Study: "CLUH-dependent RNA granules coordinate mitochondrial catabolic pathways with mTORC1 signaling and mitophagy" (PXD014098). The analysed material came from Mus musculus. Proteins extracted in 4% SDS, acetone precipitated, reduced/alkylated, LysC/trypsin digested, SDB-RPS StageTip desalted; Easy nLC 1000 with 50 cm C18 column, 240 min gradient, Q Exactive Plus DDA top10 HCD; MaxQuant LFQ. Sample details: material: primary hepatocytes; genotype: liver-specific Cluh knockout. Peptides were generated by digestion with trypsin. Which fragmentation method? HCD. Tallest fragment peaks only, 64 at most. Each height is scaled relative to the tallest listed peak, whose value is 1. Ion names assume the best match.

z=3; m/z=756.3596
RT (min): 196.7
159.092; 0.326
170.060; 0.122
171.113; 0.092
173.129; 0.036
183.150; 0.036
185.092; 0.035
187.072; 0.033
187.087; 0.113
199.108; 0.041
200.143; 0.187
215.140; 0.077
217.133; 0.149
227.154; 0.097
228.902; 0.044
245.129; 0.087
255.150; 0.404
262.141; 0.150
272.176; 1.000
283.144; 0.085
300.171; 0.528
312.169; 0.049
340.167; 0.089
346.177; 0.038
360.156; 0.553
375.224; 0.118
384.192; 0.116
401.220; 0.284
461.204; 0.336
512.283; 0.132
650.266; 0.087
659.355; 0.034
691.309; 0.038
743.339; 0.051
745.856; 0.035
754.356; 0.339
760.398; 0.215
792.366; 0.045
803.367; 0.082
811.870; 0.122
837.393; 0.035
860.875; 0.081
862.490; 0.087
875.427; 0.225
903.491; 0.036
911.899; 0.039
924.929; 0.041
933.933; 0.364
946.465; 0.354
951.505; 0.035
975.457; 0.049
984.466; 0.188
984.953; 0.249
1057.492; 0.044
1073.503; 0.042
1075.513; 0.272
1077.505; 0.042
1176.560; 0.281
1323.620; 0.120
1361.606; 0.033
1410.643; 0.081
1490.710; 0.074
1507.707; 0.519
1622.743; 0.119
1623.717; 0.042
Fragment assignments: 159.09 [imm W], 171.11 [int TP-CO], 185.09 [int PS], 187.07 [int AD], 199.11 [int TP], 215.14 [int LT], 217.13 [int PF-CO], 245.13 [int PF], 262.14 [y2], 272.18 [a2], 300.17 [b2], 346.18 [int TPF], 360.16 [int PFD], 375.22 [y3], 401.22 [b3], 461.20 [int TPFD], 512.28 [y4], 659.36 [y5], 691.31 [int PFDPSF], 754.36 [y13++], 760.40 [y6], 803.37 [y14-NH3++], 811.87 [y14++], 875.43 [y7], 924.93 [y16-H2O++], 933.93 [y16++], 946.47 [y8], 975.46 [y17-H2O++], 984.47 [y17++], 1057.49 [y9-H2O], 1073.50 [b9-H2O], 1075.51 [y9], 1176.56 [y10], 1323.62 [y11], 1410.64 [y12], 1507.71 [y13], 1622.74 [y14]
Likeliest peptide: WLTPFDPSFTEADTFHLDK
Match probability: 99%
Modified residues: none
Monoisotopic mass: 2266.0582 Da
Error: -0.6 ppm
Bonds covered: 15 of 18
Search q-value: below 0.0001
Protein match: Protein Z-dependent protease inhibitor (Serpina10, Q8R121)
Organism: Mus musculus
Observed mass: 2266.057 Da
Order not fixed by the main ion series: W1-L2, P4-F5, D18-K19